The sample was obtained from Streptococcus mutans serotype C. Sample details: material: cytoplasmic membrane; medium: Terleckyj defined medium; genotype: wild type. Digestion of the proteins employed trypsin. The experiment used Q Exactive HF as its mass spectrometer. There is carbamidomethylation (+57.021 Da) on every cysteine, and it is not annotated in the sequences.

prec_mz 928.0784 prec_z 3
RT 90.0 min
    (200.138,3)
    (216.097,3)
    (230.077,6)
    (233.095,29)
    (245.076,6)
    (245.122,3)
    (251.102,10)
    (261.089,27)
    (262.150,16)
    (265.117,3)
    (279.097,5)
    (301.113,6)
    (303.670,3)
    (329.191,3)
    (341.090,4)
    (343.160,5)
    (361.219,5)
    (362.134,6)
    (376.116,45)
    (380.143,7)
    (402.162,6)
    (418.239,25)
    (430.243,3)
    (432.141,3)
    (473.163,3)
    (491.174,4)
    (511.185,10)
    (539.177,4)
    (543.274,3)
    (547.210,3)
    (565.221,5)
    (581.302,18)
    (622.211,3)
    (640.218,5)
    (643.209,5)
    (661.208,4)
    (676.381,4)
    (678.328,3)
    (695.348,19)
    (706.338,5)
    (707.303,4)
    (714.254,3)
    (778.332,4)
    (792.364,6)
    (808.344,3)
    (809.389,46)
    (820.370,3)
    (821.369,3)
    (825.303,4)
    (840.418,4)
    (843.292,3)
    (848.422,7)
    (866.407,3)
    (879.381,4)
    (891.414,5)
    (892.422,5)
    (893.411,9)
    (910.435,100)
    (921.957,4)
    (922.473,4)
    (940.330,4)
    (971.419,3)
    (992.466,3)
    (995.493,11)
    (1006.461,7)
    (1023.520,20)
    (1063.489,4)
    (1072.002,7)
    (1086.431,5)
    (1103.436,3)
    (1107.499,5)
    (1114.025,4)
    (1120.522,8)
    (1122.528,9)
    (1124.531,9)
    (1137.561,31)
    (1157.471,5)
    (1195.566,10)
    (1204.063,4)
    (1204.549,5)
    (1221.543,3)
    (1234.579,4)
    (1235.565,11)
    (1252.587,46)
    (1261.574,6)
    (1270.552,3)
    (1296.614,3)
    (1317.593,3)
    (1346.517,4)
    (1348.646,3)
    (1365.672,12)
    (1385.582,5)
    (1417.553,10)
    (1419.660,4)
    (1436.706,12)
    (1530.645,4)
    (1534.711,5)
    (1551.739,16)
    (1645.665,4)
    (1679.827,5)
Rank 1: MEDYTGQDYKDAIDNLTNNYGVSR
Certainty: very high
Modifications: none
Molecular formula: C117H176N32O45S
Matched intensity: 76%
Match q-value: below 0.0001
Protein match: Serine/threonine-protein kinase StkP (pknB, A0AAX1K050)
Location: 439-462
Protein's organism: Streptococcus mutans
Measured neutral mass: 2781.213 Da
Stretches of unproven order: M1-E2, G6-Q7, S23-R24
Annotation: 910.435 -> y8; 809.389 -> y7; 1252.587 -> y11; 376.116 -> b3; 1137.561 -> y10; 233.095 -> a2; 261.089 -> b2; 418.239 -> y4; 1023.520 -> y9; 695.348 -> y6; 581.302 -> y5; 1551.739 -> y14; 262.150 -> y2; 1365.672 -> y12; 1436.706 -> y13; 1235.565 -> y11-NH3; 511.185 -> a4; 1417.553 -> b12; 251.102 -> int. DY-CO; 893.411 -> y8-NH3; 1122.528 -> y20(2+); 380.143 -> int. DYT; 1072.002 -> y19(2+); 1261.574 -> y22(2+); 362.134 -> int. DYT-H2O; 402.162 -> int. TGQD; 792.364 -> y7-NH3; 301.113 -> int. GQD; 230.077 -> int. DN; 245.076 -> int. ED; 1679.827 -> y15; 279.097 -> int. DY; 1534.711 -> y14-NH3; 892.422 -> y8-H2O; 343.160 -> int. IDN; 361.219 -> y3; 1063.489 -> y19-NH3(2+); 1645.665 -> b14; 1346.517 -> b11; 940.330 -> b8; 539.177 -> b4; 921.957 -> y16(2+); 840.418 -> y15(2+); 1204.063 -> y21(2+); 1234.579 -> y11-H2O; 825.303 -> b7; 1530.645 -> b13; 622.211 -> b5-H2O; 216.097 -> int. TN; 265.117 -> int. YT; 1348.646 -> y12-NH3; 245.122 -> y2-NH3